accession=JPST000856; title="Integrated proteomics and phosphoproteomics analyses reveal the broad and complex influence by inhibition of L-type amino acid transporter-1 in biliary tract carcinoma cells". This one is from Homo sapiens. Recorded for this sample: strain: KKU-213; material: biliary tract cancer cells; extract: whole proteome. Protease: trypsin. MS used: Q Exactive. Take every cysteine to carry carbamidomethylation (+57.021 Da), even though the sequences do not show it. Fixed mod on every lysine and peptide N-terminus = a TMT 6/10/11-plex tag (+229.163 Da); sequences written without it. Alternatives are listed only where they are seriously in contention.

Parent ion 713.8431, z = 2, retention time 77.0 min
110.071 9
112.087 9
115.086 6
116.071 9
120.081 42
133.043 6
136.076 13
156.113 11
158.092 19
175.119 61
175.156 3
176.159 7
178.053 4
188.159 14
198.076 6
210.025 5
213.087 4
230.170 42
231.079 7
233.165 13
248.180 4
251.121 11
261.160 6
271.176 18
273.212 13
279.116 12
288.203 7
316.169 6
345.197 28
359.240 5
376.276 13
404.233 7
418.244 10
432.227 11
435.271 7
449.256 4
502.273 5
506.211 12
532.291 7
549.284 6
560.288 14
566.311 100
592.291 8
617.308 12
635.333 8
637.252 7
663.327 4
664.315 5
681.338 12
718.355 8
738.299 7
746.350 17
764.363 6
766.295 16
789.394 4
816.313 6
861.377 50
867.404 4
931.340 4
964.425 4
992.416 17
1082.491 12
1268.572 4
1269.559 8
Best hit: DSQGEN(+0.98)MFLR (confidence 99%)
Mods: deamidation on N6; Elemental formula: C57[13C]4H96N15[15N]O21S; Calculated monoisotopic mass: 1425.6761 Da; Error: -3.1 ppm; Explained intensity: 70%; Backbone bonds with an ion: 9 of 9; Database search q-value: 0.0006; From protein: Nuclear pore complex protein Nup93 (NUP93, Q8N1F7); Protein's organism: Homo sapiens; Measured neutral mass: 1425.672 Da
Fragment matches: 112.087 (imm. R-NH3), 120.081 (imm. F), 158.092 (y1-NH3+), 175.119 (y1+), 230.170 (cleaved tag), 233.165 (internal FL-CO), 251.121 (internal MF-CO), 261.160 (internal FL), 271.176 (y2-NH3+), 279.116 (internal MF), 288.203 (y2+), 345.197 (b1+), 404.233 (a2+), 418.244 (y3-NH3+), 432.227 (b2+), 435.271 (y3+), 532.291 (a3+), 549.284 (y4-NH3+), 560.288 (b3+), 566.311 (y4+), 617.308 (b4+), 664.315 (y5-NH3+), 681.338 (y5+), 718.355 (a5+), 746.350 (b5+), 861.377 (b6+), 867.404 (y7+), 964.425 (a7+), 992.416 (b7+), 1082.491 (y9+)